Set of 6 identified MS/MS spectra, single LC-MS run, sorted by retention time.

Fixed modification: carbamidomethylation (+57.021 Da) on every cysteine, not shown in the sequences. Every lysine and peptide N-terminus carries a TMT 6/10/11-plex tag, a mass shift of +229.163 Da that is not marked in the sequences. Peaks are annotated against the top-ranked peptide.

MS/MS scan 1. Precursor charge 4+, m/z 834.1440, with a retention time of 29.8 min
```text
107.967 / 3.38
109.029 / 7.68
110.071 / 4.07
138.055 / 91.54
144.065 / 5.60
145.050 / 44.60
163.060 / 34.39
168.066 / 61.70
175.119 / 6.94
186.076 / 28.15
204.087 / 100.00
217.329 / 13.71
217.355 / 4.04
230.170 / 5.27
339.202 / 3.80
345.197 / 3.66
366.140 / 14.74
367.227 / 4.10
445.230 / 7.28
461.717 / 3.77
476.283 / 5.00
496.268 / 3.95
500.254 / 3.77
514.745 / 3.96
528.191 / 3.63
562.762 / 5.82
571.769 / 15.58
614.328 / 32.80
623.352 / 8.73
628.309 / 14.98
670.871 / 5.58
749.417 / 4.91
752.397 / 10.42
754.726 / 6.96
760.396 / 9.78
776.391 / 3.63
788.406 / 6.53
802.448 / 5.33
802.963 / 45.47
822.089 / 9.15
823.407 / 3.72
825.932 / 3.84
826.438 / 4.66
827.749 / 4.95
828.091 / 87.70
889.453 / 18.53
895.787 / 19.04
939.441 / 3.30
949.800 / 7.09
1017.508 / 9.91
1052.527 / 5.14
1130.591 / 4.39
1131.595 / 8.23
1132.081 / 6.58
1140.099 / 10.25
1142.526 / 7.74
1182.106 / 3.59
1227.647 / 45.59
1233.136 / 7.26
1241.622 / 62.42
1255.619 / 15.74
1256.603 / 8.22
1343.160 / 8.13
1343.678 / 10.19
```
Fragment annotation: imm(H) at 110.071 | HexNAc fragment at 138.055 | HexNAc fragment at 144.065 | HexNAc-2H2O at 168.066 | y1 at 175.119 | HexNAc-H2O at 186.076 | HexNAc at 204.087 | intact tag at 230.170 | int. PIQ at 339.202 | HexHexNAc at 366.140 | b1 at 367.227 | y7(2+) at 445.230 | b6-NH3(2+) at 461.717 | y4 at 476.283 | b2 at 496.268 | y8-H2O(2+) at 500.254 | Hex2HexNAc at 528.191 | y10(2+) at 614.328 | y5 at 623.352 | y11(2+) at 670.871 | y6 at 752.397 | Y0(3+) at 760.396 | y14-H2O(2+) at 826.438 | Y1(3+) at 828.091 | y7 at 889.453 | Y2(3+) at 895.787 | b6 at 939.441 | Y3(3+) at 949.800 | y8 at 1017.508 | b7 at 1052.527 | y9 at 1130.591 | Y0(2+) at 1140.099 | y10 at 1227.647 | Y1(2+) at 1241.622 | Y2(2+) at 1343.160
Best hit: HEN[+1054.3700]NTNLPIQHEFSLTR 90%
Residues the ladder does not order: N3-N6, S14-T16

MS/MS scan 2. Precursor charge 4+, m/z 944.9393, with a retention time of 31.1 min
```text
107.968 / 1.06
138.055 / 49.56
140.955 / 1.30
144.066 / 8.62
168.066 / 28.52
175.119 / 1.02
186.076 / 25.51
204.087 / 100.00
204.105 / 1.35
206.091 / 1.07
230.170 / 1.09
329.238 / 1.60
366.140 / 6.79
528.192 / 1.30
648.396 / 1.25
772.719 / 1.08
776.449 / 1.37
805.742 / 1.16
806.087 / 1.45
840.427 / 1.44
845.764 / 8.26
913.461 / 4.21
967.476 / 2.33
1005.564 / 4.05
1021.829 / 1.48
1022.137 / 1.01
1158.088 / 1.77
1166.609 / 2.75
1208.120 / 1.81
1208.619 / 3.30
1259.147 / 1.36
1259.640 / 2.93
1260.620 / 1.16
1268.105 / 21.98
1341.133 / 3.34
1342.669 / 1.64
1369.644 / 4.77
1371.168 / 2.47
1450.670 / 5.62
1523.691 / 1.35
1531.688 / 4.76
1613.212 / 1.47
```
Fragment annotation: HexNAc fragment at 138.055 | HexNAc fragment at 144.066 | HexNAc-2H2O at 168.066 | y1 at 175.119 | HexNAc-H2O at 186.076 | HexNAc at 204.087 | intact tag at 230.170 | b1 at 329.238 | HexHexNAc at 366.140 | Hex2HexNAc at 528.192 | b4 at 648.396 | b5 at 776.449 | Y1(3+) at 845.764 | Y2(3+) at 913.461 | Y3(3+) at 967.476 | b7 at 1005.564 | Y0(2+) at 1166.609
Best hit: VFTAQTQPHEEQLNGTFR, glycosylated (about 1445 Da of glycan, composition uncertain) 90%

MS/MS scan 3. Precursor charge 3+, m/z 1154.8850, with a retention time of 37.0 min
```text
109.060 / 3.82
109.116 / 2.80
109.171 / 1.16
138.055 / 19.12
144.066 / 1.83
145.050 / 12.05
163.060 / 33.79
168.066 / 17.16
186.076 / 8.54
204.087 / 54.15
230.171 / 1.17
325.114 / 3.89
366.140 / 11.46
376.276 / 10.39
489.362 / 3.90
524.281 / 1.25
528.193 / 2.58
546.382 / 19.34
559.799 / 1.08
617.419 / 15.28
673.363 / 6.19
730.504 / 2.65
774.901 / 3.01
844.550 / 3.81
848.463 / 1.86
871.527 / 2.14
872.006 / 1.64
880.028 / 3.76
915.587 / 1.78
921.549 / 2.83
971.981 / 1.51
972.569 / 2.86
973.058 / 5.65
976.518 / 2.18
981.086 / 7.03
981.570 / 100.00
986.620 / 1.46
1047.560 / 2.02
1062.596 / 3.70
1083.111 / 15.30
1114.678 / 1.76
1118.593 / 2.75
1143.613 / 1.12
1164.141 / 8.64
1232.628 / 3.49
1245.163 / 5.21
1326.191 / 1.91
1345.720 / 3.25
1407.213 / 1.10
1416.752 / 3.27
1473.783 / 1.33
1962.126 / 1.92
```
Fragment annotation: HexNAc fragment at 138.055 | HexNAc fragment at 144.066 | HexNAc-2H2O at 168.066 | HexNAc-H2O at 186.076 | HexNAc at 204.087 | intact tag at 230.171 | HexHexNAc at 366.140 | y1 at 376.276 | y2 at 489.362 | Hex2HexNAc at 528.193 | y3 at 546.382 | y4 at 617.419 | y5 at 730.504 | y6 at 844.550 | Y0(2+) at 880.028 | y7 at 915.587 | Y1(2+) at 981.570 | y8 at 986.620 | Y2(2+) at 1083.111 | y9 at 1114.678 | Y3(2+) at 1164.141 | Y4(2+) at 1245.163 | Y5(2+) at 1326.191 | Y1 at 1962.126
Best hit: N[+1702.5813]STIQAANLAGLK picked at isotope +1 90%
Residues the ladder does not order: N1-I4

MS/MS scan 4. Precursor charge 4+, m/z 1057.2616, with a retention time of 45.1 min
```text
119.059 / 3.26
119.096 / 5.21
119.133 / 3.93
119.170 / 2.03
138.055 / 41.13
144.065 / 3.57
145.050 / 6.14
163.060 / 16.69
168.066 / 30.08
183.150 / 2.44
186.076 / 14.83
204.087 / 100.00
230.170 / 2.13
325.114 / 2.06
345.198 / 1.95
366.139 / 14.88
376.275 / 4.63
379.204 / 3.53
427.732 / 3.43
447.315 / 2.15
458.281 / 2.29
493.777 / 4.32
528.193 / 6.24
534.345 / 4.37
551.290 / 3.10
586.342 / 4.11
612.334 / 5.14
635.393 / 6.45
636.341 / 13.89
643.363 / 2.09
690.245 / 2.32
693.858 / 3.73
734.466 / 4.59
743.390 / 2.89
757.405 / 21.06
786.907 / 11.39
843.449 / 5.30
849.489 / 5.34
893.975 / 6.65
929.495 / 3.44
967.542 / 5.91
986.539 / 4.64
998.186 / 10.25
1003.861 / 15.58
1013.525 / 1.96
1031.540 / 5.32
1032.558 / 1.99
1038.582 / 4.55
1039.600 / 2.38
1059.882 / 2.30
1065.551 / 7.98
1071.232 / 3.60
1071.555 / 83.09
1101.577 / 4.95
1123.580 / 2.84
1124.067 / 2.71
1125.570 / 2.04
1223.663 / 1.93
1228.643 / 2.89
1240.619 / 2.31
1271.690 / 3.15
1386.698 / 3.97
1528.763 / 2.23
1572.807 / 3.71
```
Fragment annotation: HexNAc fragment at 138.055 | HexNAc fragment at 144.065 | HexNAc-2H2O at 168.066 | HexNAc-H2O at 186.076 | HexNAc at 204.087 | intact tag at 230.170 | b1 at 345.198 | HexHexNAc at 366.139 | y1 at 376.275 | y2 at 447.315 | b2 at 458.281 | y7(2+) at 493.777 | Hex2HexNAc at 528.193 | y3 at 534.345 | y8(2+) at 551.290 | b3 at 586.342 | y4 at 635.393 | y10(2+) at 636.341 | b4 at 643.363 | y11(2+) at 693.858 | y5 at 734.466 | y12(2+) at 743.390 | b5 at 757.405 | y13(2+) at 786.907 | y14(2+) at 843.449 | y6 at 849.489 | y15(2+) at 893.975 | y16(2+) at 929.495 | b7 at 967.542 | y7 at 986.539 | Y0(3+) at 1003.861 | y18-NH3(2+) at 1013.525 | b8 at 1038.582 | Y1(3+) at 1071.555 | y8 at 1101.577 | b10 at 1223.663 | y10 at 1271.690 | y11 at 1386.698 | y13 at 1572.807
Best hit: DLQGNPIAN[+1216.4229]ATISVDGIDHDVTSAK 90%
Residues the ladder does not order: P6-I7, G16-I17

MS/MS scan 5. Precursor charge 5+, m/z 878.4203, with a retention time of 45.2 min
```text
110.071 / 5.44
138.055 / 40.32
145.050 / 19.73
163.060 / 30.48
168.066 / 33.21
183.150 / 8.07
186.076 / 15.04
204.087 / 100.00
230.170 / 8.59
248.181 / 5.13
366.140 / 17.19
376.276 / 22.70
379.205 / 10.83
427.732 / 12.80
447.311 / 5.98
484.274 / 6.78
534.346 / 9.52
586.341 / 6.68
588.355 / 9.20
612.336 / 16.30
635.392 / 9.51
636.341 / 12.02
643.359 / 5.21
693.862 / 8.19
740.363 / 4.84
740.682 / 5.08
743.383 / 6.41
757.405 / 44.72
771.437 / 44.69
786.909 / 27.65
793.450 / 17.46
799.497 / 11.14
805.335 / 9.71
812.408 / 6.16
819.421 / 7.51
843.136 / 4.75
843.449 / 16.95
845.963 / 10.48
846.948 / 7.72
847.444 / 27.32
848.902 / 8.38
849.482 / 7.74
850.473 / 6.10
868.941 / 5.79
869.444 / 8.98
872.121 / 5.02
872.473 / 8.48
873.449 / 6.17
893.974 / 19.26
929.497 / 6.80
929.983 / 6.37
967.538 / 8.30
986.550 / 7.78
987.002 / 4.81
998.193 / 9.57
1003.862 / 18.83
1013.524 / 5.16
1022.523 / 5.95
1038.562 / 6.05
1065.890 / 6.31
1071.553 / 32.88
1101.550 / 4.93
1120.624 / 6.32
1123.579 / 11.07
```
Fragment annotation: imm(H) at 110.071 | HexNAc fragment at 138.055 | HexNAc-2H2O at 168.066 | HexNAc-H2O at 186.076 | HexNAc at 204.087 | intact tag at 230.170 | HexHexNAc at 366.140 | y1 at 376.276 | y2 at 447.311 | y3 at 534.346 | b3 at 586.341 | y4 at 635.392 | y10(2+) at 636.341 | b4 at 643.359 | y11(2+) at 693.862 | y12(2+) at 743.383 | b5 at 757.405 | y13(2+) at 786.909 | y14(2+) at 843.449 | y6 at 849.482 | y15(2+) at 893.974 | y16(2+) at 929.497 | b7 at 967.538 | y7 at 986.550 | Y0(3+) at 1003.862 | y18-NH3(2+) at 1013.524 | b8 at 1038.562 | Y1(3+) at 1071.553
Best hit: DLQGNPIAN[+1378.4757]ATISVDGIDHDVTSAK 90%
Residues the ladder does not order: D1-Q3, P6-I7, G16-D18, D20-V21

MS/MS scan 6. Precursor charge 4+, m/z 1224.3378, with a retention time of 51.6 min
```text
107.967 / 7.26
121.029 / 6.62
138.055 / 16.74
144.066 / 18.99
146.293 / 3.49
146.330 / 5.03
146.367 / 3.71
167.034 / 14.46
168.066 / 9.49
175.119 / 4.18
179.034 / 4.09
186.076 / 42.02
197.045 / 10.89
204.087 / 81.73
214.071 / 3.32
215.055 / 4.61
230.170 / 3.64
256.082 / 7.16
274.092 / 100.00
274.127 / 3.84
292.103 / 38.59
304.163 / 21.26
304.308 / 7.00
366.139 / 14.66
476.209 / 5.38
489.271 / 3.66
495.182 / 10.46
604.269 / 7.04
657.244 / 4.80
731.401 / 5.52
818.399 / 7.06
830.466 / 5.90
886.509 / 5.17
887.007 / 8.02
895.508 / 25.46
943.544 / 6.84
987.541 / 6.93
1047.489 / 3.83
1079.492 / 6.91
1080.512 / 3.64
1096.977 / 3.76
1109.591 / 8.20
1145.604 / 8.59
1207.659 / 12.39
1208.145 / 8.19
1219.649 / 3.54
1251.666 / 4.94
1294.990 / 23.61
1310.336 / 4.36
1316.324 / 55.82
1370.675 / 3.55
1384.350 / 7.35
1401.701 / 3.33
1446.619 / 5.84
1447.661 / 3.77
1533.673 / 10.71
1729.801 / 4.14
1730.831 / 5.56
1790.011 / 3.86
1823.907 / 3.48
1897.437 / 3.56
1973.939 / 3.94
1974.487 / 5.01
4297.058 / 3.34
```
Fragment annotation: HexNAc fragment at 138.055 | HexNAc fragment at 144.066 | HexNAc-2H2O at 168.066 | y1 at 175.119 | HexNAc-H2O at 186.076 | HexNAc at 204.087 | intact tag at 230.170 | NeuAc-H2O at 274.092 | NeuAc at 292.103 | y2 at 304.163 | HexHexNAc at 366.139 | y4 at 476.209 | b2 at 489.271 | y5 at 604.269 | HexHexNAcNeuAc at 657.244 | b4 at 731.401 | y7 at 818.399 | b5 at 830.466 | b12-H2O(2+) at 886.509 | b12-NH3(2+) at 887.007 | b12(2+) at 895.508 | b6 at 943.544 | b14(2+) at 987.541 | y19-CH4SO(2+) at 1047.489 | y19(2+) at 1079.492 | b16(2+) at 1109.591 | b8 at 1145.604 | b18(2+) at 1207.659 | Y0(3+) at 1316.324 | y23(2+) at 1401.701 | y13 at 1533.673 | y15 at 1729.801 | b12 at 1790.011
Best hit: CVLEVISDSLSKPSPM[+15.9949]PVSPECLETLQGDER with O-linked sugar of composition HexNAc1Hex1NeuAc2 (+947.323 Da) (unlocalised) 90%

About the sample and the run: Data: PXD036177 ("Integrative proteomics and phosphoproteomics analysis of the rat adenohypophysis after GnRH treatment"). The biological source of the sample is Rattus norvegicus. The sample: material: adenohypophysis; multiplexed conditions: negative control and GnRH (gonadorelin) treated. Digestion protease: trypsin. Acquired on Q Exactive HF with HCD.